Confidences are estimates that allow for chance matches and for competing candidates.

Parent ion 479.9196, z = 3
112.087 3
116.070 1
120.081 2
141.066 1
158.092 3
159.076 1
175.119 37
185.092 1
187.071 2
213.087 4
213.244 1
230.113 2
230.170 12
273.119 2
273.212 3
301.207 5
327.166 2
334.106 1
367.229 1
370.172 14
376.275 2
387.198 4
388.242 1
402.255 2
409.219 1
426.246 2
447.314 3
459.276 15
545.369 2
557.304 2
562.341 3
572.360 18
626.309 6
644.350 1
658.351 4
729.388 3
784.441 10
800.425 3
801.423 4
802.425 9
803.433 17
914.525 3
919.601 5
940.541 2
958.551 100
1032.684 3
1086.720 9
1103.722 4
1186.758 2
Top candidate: (+229.16)-HGSDPAFAPGPR
Conf.: good, 90%
Mods: a TMT 6/10/11-plex tag on the N-terminus | Theoretical neutral mass: 1436.7364 Da | Bond coverage: 5 of 11 | From protein: Protein FAM83H (FAM83H, Q6ZRV2) | Protein positions: 521-532 | Organism: Homo sapiens | Neutral mass: 1436.737 Da | Residues whose order the peaks leave open: G2-D4, P5-A6, F7-A8, P9-P11
Annotated peaks: 175.119: y1; 426.246: y4; 644.350: y6; 367.229: b1; 626.309: b4; 158.092: y1-NH3; 409.219: y4-NH3; 112.087: immonium R-NH3; 120.081: immonium F; 230.170: tag ion

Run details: The sample originates from Homo sapiens. Conditions of this sample: material: esophageal biopsy; multiplexed: Barrett's esophagus, paired adjacent normal and non-Barrett's control biopsies. The enzyme used for digestion was trypsin. What were the spectra measured on? Q Exactive HF-X. The software merged each recognised isotope cluster into one peak at charge 1.